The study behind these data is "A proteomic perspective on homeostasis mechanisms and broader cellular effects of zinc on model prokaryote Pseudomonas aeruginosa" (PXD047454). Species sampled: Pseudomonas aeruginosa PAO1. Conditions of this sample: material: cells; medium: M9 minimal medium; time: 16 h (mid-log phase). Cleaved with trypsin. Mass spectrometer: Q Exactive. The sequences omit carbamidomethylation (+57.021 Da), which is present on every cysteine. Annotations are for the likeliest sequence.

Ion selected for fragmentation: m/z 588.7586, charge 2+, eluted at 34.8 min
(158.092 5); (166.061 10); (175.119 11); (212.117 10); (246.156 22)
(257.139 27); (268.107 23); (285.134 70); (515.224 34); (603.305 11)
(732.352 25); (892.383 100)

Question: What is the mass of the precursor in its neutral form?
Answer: It comes to 1175.503 Da, via (m/z − 1.00728) × 2.

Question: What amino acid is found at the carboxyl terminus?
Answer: R, that is, arginine.

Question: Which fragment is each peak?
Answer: 175.119: y(1), 246.156: y(2), 603.305: y(5), 732.352: y(6), 892.383: y(7), 515.224: y(8)^2, 285.134: b(2), 158.092: y(1)-NH3, 257.139: a(2)

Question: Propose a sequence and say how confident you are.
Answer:
  FHCEVEEAR (confidence 0.99)

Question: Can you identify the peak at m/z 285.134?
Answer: Peak m/z 285.134 -> b(2): the first 2 residues (FH), charge 1+.

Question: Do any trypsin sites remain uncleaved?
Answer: Count: 0.

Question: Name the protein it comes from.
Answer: Probable flavin-binding monooxygenase (PA2097, Q9I218), residues 106 to 114.